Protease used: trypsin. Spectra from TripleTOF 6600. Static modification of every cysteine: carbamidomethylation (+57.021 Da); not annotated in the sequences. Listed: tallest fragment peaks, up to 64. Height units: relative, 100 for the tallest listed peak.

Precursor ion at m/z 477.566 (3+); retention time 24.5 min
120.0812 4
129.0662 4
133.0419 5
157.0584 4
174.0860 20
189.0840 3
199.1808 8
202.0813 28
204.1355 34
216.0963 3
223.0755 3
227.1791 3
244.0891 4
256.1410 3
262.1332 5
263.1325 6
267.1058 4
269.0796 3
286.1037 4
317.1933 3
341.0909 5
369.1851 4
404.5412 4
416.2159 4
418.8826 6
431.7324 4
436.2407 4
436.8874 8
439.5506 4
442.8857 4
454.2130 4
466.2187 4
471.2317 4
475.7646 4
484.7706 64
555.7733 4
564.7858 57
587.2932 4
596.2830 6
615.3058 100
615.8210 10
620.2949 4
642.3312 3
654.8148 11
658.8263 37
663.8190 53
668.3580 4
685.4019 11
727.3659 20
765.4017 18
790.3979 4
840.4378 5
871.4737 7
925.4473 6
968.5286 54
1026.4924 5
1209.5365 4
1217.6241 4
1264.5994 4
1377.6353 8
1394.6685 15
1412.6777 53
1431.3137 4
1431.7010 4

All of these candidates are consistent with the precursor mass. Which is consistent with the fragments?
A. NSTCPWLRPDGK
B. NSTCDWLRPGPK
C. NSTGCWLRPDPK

Answer: A
Counting the matched b and y ions gives 11 for A, 6 for B and 4 for C.

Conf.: confident, 99%
Assigned peaks:
* 133.0419 = immonium C(cam)
* 174.0860 = a2
* 202.0813 = b2
* 204.1355 = y2
* 286.1037 = b3-NH3
* 416.2159 = y4
* 436.2407 = y7^2
* 439.5506 = y11^3
* 475.7646 = y8-H2O^2
* 484.7706 = y8^2
* 555.7733 = y9-H2O^2
* 564.7858 = y9^2
* 615.3058 = y10^2
* 658.8263 = y11^2
* 685.4019 = y6
* 765.4017 = int. PWLRPD
* 871.4737 = y7
* 968.5286 = y8
* 1209.5365 = b10-H2O